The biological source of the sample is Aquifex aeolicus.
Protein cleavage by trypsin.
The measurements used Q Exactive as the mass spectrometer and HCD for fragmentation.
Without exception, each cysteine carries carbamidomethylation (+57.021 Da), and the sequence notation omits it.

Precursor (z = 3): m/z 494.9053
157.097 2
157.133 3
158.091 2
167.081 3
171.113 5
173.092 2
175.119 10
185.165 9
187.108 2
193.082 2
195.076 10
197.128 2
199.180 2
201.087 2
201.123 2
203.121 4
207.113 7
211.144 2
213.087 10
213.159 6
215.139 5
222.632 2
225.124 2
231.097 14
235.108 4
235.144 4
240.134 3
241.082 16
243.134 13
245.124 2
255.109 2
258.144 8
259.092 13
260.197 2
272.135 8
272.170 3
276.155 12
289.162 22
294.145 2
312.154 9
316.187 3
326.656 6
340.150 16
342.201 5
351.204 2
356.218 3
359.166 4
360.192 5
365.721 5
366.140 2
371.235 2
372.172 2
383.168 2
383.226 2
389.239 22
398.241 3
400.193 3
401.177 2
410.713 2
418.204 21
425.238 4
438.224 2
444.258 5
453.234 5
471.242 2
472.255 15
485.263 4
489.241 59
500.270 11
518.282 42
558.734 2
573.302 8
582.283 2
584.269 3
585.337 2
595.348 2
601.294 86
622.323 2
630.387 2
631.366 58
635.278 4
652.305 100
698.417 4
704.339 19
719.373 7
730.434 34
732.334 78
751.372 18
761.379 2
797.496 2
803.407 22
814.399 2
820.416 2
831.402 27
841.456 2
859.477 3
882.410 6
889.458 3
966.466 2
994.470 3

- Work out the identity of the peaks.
  y1 +R	175.12
y2 +N	289.16
y3 +E	418.20
y4 +A	489.24
y4++	245.12
y5 +Y	652.31
y5++	326.66
y6 +V	751.37
y7 +M	882.41
b2 +RD	272.14
b3 +S	359.17
b4 +I	472.26
b5 +E	601.29
b6 +M	732.33
b7 +V	831.40
b8 +Y	994.47
y1-NH3	158.09
y3-H2O	400.19
y3-NH3	401.18
y5-NH3	635.28
b2-NH3	255.11
b5-NH3	584.27
a4	444.26
a5	573.30
a6	704.34
a7	803.41
a8	966.47
internal AE-CO	173.09
internal AE	201.09
internal SI	201.12
internal YA-CO	207.11
internal IE-CO	215.14
internal IE-H2O	225.12
internal YA	235.11
internal IE	243.13

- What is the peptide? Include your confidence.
  RDSIEMVYAENR (0.99)

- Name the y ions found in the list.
  y1, y2, y3, y4, y5, y6 and y7.